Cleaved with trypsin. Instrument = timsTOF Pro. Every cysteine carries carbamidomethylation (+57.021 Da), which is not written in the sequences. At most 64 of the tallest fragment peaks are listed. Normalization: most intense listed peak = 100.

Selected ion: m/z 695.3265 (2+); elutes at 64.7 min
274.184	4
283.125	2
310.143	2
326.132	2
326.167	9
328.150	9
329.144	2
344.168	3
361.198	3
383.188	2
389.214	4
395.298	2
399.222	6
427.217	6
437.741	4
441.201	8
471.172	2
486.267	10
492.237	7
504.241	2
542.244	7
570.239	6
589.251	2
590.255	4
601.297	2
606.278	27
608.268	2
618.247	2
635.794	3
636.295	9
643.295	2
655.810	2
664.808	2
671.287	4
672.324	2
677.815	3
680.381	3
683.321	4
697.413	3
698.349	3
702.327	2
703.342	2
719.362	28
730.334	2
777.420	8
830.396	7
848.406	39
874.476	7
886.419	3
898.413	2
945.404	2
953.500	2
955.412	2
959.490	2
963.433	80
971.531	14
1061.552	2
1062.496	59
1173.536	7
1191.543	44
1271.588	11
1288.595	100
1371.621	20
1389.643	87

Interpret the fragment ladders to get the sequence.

A neutral mass of 1388.638 Da follows from the precursor at m/z 695.3265 with charge 2+.

y ions: C-terminus first, starting mass water plus a proton (19.018):
y2 361.198: +342.180 = perhaps R + W (order unknown)
y3 492.237: +131.039 = M
y4 606.278: +114.041 = N
y5 719.362: +113.084 = L/I
y6 848.406: +129.044 = E
y7 963.433: +115.027 = D
y8 1062.496: +99.063 = V
y9 1191.543: +129.047 = E
y10 1288.595: +97.052 = P
Last y -> MH+ (whole peptide): 101.05 = T

b series, N-terminal residue first, counted from a proton (1.007):
b(n) 328.150: +327.143 = a gap that this step does not resolve
b(n) 427.217: +99.067 = V
b(n) 542.244: +115.027 = D
b(n) 671.287: +129.043 = E
b(n) 898.413: +227.126 = perhaps A + R, or L/I + N, or Q + V (order unknown)
Interval from the last b ion to the full peptide (MH+ less H2O): 473.22 = a gap that this step does not resolve

That gives TPEVDELNM<gap 342.180>; these steps do not settle the rest. L = Leu or Ile.

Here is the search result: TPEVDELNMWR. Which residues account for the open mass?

The gap of 342.180 is WR, calculated 342.180.
Its calculated mass is 1388.639 Da, and the precursor gives 1388.638.

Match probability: 99%
Matched peaks:
internal PEV: 326.167
b3: 328.150
y2-NH3: 344.168
y2: 361.198
a4: 399.222
b4: 427.217
y3: 492.237
b5: 542.244
internal PEVDE: 570.239
y4-NH3: 589.251
y4: 606.278
y10-H2O²⁺: 635.794
a6: 643.295
b6: 671.287
internal PEVDEL: 683.321
y5: 719.362
y6-H2O: 830.396
y6: 848.406
b8: 898.413
y7: 963.433
y8: 1062.496
y9-H2O: 1173.536
y9: 1191.543
y10: 1288.595
precursor: 1389.643